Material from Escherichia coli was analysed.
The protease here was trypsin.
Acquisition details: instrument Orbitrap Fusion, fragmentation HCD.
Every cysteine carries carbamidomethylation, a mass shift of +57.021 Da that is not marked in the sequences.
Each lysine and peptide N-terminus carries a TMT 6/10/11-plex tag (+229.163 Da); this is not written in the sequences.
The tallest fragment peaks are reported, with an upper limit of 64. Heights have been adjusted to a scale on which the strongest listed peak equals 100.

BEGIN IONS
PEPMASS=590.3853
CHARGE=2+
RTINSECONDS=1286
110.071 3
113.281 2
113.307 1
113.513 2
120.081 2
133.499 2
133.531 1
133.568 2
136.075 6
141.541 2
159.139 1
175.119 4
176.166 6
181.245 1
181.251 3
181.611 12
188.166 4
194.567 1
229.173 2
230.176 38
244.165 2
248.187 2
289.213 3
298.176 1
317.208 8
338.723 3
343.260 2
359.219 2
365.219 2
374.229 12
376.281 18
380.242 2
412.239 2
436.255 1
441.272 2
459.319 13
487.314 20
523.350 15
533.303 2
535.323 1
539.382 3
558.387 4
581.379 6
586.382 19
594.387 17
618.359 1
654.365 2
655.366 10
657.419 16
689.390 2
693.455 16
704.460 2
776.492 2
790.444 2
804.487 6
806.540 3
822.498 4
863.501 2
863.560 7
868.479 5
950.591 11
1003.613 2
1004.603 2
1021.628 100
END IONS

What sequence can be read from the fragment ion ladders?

The precursor appears at m/z 590.3853 with charge 2+; its neutral mass is 1178.756 Da.

y ions: C-terminus first, starting mass water plus a proton (19.018):
y1 376.281: +357.263 = K(+229.16)
y2 523.350: +147.069 = F
y3 594.387: +71.037 = A
y4 693.455: +99.068 = V
y5 806.540: +113.085 = L/I
y6 863.560: +57.020 = G
Gap between the last y ion and the whole peptide (MH+): 316.20 = S with the terminal +229.16

Stepping through the b ions from the N-terminus, beginning from a proton (1.007):
b1 317.208: +316.201 = S with the terminal +229.16
b2 374.229: +57.021 = G
b3 487.314: +113.085 = L/I
b4 586.382: +99.068 = V
b5 657.419: +71.037 = A
b6 804.487: +147.068 = F
Subtracting water and the last b ion from MH+: 357.27 = K(+229.16)

It matches SGIVAFK, which is 1178.743 Da by calculation. Telling L from I takes more than these masses.

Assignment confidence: very strong, 99%
Fragment assignments:
| m/z | ion |
|---|---|
| 487.314 | b3 |
| 586.382 | b4 |
| 376.281 | y1 |
| 594.387 | y3 |
| 693.455 | y4 |
| 657.419 | b5 |
| 523.350 | y2 |
| 459.319 | a3 |
| 374.229 | b2 |
| 317.208 | b1 |
| 863.560 | y6 |
| 581.379 | p-H2O++ |
| 804.487 | b6 |
| 558.387 | a4 |
| 289.213 | a1 |
| 338.723 | y4-NH3++ |
| 806.540 | y5 |
| 776.492 | a6 |
| 120.081 | imm F |